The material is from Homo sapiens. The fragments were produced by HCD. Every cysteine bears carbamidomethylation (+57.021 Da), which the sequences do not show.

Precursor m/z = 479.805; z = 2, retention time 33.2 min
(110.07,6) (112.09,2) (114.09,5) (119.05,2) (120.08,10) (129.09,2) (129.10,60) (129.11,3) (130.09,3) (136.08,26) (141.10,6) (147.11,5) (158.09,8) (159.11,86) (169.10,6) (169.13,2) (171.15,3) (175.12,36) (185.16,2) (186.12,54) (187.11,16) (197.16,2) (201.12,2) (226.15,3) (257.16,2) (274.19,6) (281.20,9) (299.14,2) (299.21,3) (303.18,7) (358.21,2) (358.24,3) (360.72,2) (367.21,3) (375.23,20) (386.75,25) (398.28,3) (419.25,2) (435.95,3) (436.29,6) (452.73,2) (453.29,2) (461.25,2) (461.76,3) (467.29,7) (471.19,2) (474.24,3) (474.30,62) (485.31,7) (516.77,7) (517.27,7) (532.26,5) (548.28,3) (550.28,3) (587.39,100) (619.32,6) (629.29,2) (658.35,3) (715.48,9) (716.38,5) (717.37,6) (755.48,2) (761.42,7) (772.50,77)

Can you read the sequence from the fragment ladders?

Neutral mass 957.595 Da (precursor m/z 479.805, 2+).

The y ions, taken from the C-terminus, build up from water plus a proton (19.018):
y1 175.12: +156.10 = R
y2 274.19: +99.07 = V
y3 375.23: +101.04 = T
y4 474.30: +99.07 = V
y5 587.39: +113.09 = L/I
y6 715.48: +128.09 = K
y7 772.50: +57.02 = G
Gap from the last y ion to MH+: 186.10 = a mass that would fit S + V

Start at 1.007 (a proton) and follow the b series from the N-terminus:
b2 187.11: +186.10 = a mass that would fit S + V
b 485.31: +298.20 = a gap that this step does not resolve

From these steps alone: (186.10 Da)GKLVTVR. L = Leu or Ile.

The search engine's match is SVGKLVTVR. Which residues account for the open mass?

The gap of 186.10 is SV, calculated 186.100.
Whole peptide: calculated 957.597 Da, measured 957.595.

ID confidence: 99%
Peaks accounted for: 112.09 Imm-R-NH3 | 158.09 y1-NH3 | 159.11 a2 | 169.10 b2-H2O | 175.12 y1 | 186.12 internal GK | 187.11 b2 | 201.12 internal VT | 257.16 y2-NH3 | 274.19 y2 | 299.21 internal GKL | 358.21 y3-NH3 | 358.24 y6(2+) | 375.23 y3 | 386.75 y7(2+) | 398.28 internal VGKL | 436.29 y8(2+) | 467.29 b5-H2O | 474.30 y4 | 485.31 b5 | 587.39 y5 | 715.48 y6 | 755.48 y7-NH3 | 772.50 y7